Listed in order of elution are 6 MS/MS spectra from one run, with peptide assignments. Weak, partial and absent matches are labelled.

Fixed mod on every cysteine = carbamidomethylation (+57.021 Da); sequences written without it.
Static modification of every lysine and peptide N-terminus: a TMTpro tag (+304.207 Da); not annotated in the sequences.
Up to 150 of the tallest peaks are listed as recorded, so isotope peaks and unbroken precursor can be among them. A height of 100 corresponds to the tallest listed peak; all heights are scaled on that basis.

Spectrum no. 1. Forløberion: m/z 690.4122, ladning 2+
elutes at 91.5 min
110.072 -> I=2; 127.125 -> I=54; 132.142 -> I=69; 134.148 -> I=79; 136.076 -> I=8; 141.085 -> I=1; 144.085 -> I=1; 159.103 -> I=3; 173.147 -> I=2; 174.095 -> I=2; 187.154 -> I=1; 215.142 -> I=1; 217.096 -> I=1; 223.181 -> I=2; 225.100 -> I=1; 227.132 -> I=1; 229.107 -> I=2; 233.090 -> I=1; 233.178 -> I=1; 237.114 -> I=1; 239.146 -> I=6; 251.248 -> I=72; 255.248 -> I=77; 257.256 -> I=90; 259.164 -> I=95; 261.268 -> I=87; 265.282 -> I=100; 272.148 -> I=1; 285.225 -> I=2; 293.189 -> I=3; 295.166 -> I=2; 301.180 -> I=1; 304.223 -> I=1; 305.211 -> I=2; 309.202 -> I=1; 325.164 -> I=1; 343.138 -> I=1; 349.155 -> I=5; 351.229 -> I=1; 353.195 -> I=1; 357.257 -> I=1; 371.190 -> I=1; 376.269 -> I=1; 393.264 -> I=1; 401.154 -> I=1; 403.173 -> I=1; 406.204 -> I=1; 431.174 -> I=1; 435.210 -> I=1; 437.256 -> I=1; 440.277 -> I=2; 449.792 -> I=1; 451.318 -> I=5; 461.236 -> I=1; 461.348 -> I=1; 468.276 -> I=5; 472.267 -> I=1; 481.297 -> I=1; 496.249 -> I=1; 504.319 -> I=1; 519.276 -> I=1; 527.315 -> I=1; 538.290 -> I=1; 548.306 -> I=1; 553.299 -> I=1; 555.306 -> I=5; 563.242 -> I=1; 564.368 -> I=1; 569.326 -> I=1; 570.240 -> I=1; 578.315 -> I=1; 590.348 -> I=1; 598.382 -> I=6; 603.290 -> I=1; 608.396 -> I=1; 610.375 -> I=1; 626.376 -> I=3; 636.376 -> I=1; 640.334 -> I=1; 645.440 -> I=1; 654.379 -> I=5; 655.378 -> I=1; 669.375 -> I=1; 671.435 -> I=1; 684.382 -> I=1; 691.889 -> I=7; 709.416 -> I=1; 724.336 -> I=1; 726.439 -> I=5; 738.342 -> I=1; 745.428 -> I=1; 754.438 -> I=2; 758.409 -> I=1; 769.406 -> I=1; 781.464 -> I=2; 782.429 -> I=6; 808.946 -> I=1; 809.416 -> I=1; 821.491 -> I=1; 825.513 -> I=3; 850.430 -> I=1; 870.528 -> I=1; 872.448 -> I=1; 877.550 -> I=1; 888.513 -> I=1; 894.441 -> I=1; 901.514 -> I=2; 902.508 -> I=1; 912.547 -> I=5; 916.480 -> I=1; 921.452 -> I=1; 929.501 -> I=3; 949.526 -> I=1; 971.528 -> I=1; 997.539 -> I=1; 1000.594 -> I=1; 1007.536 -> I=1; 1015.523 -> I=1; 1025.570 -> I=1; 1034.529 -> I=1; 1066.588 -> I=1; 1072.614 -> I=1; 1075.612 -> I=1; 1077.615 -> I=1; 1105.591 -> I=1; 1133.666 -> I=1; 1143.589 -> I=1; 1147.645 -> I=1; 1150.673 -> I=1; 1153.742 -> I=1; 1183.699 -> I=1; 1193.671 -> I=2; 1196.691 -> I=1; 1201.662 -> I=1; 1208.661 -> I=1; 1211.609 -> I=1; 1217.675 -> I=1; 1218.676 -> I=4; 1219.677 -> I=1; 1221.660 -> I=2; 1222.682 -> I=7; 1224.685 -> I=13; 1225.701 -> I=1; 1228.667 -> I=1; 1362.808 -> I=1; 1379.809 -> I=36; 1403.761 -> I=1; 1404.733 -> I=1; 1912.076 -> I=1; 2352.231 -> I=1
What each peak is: nothing assigned
Peptide: not identified

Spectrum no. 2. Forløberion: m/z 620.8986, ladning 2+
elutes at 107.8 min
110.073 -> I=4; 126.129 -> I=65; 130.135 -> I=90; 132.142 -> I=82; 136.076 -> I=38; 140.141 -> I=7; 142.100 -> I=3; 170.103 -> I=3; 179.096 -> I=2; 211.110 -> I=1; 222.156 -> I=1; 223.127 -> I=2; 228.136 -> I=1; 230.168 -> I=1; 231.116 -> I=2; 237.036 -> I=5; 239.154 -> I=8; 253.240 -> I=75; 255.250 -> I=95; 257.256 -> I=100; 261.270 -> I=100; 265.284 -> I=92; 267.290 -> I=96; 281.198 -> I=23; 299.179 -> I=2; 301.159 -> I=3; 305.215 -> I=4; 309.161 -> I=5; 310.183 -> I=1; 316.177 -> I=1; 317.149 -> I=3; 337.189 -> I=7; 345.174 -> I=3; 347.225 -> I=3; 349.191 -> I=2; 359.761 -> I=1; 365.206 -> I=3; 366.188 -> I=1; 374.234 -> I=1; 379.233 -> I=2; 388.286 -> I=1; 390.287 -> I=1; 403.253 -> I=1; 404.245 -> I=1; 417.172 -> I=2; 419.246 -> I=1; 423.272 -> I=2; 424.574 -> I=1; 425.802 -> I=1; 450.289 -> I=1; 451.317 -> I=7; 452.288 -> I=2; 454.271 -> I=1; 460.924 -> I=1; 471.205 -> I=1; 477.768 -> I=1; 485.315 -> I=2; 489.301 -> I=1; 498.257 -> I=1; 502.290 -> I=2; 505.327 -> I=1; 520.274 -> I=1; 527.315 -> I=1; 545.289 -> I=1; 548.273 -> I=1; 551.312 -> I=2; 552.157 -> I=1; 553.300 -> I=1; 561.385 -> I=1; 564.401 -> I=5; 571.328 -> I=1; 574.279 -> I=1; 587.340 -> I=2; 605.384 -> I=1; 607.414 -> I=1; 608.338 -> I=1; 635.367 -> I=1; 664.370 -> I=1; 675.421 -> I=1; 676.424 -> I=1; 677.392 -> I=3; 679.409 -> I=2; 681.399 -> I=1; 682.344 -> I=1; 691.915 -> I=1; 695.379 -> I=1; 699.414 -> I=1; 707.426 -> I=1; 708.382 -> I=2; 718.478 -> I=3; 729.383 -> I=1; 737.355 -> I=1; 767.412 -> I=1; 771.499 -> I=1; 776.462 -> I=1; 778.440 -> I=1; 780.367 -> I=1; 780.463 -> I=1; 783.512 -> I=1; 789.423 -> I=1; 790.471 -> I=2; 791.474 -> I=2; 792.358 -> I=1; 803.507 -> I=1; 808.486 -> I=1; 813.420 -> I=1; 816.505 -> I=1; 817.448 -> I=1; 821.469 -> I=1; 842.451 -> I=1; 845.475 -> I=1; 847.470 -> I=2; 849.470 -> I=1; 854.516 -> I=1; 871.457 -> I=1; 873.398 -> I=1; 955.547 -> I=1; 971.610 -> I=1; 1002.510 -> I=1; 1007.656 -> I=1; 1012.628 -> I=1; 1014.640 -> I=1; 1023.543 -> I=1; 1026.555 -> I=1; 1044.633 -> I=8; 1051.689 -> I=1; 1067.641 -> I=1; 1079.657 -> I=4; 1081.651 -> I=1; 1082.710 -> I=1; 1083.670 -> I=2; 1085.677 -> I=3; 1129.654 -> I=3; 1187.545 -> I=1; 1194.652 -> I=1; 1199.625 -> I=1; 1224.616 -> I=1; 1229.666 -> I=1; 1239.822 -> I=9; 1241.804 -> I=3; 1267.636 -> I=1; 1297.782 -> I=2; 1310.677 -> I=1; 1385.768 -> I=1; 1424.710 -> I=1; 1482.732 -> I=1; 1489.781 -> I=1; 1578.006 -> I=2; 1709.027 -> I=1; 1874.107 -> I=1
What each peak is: nothing assigned
Peptide: no peptide assigned

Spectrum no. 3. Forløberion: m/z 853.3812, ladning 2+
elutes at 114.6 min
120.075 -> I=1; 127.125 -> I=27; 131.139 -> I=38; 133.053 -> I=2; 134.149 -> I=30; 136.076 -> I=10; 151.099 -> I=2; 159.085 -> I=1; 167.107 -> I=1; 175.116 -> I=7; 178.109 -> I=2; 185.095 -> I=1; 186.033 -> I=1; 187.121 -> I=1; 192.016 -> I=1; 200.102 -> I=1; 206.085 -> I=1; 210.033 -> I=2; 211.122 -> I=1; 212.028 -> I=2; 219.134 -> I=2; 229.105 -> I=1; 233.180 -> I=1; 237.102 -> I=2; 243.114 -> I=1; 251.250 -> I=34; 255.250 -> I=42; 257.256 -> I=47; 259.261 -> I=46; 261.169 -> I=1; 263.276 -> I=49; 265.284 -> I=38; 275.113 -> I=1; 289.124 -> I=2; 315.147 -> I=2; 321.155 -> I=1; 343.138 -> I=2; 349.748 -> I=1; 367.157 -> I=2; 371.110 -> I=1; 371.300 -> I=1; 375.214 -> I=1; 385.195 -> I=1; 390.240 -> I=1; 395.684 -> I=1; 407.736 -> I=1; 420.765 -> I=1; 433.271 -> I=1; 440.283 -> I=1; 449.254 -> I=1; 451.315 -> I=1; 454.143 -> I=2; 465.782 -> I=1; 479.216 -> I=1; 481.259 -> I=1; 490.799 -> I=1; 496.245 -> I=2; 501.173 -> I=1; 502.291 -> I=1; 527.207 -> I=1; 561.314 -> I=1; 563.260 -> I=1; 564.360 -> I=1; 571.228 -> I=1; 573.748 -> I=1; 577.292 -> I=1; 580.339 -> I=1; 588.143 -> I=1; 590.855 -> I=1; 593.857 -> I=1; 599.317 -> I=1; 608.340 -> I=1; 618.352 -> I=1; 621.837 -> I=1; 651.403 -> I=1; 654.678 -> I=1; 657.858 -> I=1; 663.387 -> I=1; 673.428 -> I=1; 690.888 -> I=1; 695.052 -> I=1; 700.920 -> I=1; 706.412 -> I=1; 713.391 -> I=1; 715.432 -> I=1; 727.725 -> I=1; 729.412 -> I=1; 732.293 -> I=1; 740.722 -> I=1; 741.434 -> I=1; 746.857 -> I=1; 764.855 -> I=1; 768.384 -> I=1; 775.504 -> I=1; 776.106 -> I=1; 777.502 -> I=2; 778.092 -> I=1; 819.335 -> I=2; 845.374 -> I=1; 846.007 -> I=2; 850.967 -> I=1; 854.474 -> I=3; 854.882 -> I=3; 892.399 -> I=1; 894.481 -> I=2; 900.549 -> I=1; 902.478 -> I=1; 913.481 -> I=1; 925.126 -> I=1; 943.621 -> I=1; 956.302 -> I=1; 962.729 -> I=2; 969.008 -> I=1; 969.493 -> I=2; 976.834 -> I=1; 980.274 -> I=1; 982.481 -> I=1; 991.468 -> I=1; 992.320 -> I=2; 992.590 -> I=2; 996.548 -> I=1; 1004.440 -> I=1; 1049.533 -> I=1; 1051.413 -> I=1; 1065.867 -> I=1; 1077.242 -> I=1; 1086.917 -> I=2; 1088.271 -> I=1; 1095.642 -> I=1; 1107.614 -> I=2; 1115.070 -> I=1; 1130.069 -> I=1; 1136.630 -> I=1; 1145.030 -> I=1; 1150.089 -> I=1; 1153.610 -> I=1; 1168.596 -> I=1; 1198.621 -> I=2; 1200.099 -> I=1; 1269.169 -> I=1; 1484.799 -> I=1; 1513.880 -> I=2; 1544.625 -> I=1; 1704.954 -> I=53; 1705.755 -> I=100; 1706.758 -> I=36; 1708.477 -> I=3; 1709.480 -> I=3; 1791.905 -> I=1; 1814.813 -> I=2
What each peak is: nothing assigned
Peptide: no confident match

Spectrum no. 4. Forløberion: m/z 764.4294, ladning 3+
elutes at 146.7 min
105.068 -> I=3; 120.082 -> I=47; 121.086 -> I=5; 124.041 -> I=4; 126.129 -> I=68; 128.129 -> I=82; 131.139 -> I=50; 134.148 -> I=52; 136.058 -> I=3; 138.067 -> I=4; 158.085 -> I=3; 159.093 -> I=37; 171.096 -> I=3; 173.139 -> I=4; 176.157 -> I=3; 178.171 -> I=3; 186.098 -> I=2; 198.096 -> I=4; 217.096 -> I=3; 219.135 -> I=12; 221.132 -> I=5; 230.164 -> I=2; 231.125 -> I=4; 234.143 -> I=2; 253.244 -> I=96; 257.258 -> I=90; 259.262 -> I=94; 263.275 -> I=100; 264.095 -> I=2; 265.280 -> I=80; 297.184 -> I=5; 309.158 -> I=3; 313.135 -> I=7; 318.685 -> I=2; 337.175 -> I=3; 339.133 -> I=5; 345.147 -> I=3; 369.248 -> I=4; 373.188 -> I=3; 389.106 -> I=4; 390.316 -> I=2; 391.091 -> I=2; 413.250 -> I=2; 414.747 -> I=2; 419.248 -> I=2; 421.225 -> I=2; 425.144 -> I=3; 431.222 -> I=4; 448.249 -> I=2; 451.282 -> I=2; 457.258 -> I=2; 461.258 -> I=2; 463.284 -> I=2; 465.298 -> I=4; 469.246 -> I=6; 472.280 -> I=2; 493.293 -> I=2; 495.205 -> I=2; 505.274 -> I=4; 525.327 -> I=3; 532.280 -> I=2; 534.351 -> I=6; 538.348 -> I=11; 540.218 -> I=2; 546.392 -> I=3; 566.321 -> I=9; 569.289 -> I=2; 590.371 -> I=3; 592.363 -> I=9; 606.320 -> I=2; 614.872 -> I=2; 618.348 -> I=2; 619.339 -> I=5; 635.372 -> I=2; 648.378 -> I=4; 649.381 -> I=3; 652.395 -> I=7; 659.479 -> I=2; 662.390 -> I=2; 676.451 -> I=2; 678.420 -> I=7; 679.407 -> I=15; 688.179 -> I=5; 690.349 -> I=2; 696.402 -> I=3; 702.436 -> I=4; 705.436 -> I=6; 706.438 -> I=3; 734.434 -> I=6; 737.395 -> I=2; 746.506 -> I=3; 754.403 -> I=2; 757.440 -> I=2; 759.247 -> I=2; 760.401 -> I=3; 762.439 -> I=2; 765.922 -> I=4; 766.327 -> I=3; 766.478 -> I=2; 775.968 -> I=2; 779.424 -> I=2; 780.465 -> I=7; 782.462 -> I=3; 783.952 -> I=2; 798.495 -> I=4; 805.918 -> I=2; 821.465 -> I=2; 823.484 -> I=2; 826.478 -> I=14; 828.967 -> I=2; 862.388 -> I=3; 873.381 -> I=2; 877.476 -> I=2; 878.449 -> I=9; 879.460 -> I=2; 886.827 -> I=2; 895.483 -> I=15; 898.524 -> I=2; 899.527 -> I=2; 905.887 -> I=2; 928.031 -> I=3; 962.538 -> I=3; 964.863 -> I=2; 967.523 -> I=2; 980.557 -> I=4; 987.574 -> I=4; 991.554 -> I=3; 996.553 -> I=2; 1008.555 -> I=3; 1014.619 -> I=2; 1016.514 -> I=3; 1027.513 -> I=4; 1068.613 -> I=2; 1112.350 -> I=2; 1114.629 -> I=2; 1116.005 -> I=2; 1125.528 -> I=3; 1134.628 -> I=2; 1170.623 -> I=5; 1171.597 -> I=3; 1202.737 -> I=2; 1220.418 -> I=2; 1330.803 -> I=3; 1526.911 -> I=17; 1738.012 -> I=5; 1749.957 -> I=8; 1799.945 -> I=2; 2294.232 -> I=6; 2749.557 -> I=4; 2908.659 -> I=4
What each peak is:
ion	m/z
y2	538.348
y3	652.395
y4	780.465
y5	895.483
y5^2+	448.249
y6	1008.555
b2	566.321
b3	679.407
b4	826.478
b7	1170.623
y3-17	635.372
y4-18	762.439
y5-18	877.476
y5-17	878.449
y6-17	991.554
b3-17	662.390
imm(F)	120.082
reporter	126.129
reporter	128.129
reporter	131.139
reporter	134.148
imm(F) isotope	121.086
y5-17 isotope	879.460
Peptide: FNLFSQELIDQNSK 90%
Matched intensity: 32%; Backbone bonds with an ion: 9 of 13

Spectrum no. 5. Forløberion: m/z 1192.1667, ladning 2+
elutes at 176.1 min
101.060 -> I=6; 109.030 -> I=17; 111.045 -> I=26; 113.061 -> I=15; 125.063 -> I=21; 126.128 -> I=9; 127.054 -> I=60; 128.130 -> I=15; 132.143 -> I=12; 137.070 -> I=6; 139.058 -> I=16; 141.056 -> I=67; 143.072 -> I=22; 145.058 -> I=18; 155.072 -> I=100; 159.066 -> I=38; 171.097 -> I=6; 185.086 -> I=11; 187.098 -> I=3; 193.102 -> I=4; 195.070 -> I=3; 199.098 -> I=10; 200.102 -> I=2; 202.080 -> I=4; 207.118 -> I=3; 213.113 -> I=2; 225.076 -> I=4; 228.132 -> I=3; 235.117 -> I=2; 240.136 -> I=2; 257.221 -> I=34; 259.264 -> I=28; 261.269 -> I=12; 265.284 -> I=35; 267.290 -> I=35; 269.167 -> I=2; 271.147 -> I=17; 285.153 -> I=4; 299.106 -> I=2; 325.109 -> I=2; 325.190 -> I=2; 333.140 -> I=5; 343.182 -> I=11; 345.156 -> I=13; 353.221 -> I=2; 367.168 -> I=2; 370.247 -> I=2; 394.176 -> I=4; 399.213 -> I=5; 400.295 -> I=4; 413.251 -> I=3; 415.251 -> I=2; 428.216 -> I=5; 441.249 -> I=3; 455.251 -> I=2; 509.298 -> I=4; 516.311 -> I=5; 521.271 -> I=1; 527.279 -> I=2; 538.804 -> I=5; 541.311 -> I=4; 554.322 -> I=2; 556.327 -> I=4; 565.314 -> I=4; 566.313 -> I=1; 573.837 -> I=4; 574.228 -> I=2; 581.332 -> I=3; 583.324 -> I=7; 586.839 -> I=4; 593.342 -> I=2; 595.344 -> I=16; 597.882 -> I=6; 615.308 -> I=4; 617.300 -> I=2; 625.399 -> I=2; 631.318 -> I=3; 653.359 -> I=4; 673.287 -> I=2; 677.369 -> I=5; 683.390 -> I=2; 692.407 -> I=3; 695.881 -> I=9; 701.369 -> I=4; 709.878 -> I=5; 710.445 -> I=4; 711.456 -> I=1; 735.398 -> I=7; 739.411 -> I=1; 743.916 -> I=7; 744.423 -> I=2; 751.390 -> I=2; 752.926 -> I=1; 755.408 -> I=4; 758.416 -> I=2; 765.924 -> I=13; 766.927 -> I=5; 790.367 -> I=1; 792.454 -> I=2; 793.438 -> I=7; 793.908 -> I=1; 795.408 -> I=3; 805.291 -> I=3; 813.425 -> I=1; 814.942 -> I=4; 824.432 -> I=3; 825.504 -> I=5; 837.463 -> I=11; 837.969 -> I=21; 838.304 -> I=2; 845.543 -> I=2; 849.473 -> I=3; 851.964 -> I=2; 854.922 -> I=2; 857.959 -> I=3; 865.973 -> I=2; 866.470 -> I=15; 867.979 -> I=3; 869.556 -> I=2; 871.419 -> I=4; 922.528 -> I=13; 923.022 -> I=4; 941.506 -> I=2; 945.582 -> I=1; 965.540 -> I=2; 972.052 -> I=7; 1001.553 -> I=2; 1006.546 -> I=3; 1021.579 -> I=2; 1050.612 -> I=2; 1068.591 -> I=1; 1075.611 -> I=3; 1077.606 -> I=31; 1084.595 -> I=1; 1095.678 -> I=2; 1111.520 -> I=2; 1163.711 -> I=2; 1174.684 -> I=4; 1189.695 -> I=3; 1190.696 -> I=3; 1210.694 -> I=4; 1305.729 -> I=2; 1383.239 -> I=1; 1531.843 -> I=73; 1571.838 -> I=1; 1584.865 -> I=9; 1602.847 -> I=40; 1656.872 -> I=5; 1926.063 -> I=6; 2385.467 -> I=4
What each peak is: nothing assigned
Peptide: not identified

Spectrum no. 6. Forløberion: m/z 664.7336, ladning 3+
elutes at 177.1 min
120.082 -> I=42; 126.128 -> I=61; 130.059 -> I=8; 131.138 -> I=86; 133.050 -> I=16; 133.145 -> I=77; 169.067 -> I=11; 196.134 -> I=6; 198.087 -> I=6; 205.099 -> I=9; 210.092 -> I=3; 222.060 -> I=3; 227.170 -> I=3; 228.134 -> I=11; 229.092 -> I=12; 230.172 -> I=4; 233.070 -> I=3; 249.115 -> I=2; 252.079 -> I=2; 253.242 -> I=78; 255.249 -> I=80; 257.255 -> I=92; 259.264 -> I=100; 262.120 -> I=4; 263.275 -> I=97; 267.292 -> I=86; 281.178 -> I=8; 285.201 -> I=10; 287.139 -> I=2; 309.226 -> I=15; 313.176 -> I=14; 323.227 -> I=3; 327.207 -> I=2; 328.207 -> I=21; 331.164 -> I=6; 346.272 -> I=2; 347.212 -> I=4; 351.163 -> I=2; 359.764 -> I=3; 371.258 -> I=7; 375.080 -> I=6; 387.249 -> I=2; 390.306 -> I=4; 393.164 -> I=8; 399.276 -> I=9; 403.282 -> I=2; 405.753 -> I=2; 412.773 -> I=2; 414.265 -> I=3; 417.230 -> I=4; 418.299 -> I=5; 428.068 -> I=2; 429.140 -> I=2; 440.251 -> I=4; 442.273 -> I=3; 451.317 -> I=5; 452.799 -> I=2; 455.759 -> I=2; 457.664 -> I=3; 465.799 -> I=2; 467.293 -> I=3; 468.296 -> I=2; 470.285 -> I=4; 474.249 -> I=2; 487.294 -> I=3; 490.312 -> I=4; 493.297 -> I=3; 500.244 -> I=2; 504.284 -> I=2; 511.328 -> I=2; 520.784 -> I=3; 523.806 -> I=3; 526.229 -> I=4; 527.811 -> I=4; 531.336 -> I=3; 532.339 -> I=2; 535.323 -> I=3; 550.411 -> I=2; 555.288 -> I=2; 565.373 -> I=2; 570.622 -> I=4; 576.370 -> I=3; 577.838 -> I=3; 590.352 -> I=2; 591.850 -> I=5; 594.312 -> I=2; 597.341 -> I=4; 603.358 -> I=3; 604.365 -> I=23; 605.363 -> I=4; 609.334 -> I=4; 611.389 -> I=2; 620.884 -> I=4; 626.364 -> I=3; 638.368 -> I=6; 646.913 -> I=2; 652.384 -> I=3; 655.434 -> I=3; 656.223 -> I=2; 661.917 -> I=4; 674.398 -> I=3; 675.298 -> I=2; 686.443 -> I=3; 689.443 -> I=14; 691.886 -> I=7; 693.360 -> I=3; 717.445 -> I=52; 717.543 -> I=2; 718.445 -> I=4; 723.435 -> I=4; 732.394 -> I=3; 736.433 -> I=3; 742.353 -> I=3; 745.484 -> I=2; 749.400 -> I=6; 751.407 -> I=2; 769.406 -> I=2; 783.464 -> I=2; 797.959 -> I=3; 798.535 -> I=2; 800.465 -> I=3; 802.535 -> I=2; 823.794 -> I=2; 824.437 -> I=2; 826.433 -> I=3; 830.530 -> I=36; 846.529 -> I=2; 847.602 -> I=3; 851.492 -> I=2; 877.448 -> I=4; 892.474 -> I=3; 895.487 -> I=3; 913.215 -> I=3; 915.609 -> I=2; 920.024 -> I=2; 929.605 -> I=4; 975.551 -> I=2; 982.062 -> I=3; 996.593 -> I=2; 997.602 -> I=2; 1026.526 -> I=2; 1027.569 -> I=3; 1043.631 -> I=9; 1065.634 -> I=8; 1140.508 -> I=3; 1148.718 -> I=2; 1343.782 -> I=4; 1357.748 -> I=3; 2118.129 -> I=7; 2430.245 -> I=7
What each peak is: nothing assigned
Peptide: no peptide assigned

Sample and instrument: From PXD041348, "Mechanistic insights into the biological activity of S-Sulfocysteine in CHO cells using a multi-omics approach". Taxonomy: Cricetulus griseus. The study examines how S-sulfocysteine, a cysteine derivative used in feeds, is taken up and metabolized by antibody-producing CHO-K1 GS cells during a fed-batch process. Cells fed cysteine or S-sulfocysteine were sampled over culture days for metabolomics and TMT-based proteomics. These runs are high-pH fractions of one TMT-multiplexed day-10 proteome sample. Experimental condition: run type: fraction series; strain: CHO-K1 GS; material: cells; extract: tryptic peptides, high pH reversed-phase fraction; fraction: fraction 4. Digestion enzyme: trypsin. MS/MS acquired on timsTOF Pro.